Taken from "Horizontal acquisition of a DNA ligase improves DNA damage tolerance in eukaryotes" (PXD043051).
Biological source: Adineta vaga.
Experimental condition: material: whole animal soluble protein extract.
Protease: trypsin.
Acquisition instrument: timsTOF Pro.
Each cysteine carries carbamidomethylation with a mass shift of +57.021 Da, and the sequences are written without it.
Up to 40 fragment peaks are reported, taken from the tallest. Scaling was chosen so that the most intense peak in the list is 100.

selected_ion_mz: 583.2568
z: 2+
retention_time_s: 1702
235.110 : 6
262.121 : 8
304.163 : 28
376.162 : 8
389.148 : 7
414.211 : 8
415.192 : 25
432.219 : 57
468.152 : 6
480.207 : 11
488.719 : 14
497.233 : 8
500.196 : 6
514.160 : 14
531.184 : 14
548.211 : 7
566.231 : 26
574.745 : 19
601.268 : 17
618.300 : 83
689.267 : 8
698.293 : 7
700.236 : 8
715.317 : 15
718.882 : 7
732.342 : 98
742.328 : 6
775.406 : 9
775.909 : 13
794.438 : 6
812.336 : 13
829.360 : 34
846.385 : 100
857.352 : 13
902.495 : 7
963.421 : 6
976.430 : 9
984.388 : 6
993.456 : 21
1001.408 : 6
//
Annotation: 304.163 = y2, 432.219 = y3, 618.300 = y4, 732.342 = y5, 846.385 = y6, 993.456 = y7, 497.233 = y7²⁺, 548.211 = b5, 414.211 = y3-H2O, 415.192 = y3-NH3, 601.268 = y4-NH3, 715.317 = y5-NH3, 829.360 = y6-NH3, 976.430 = y7-NH3, 488.719 = y7-NH3²⁺, 531.184 = b5-NH3, 574.745 = prec-NH3²⁺, 262.121 = internal-FN, 376.162 = internal-FNN
Peptide: GDFNNWQER [0.99]
Error: +3.6 ppm; Share of listed intensity explained: 75%; Bonds covered: 6 of 8; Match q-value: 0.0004; Residues the ladder does not order: G1-D2, E8-R9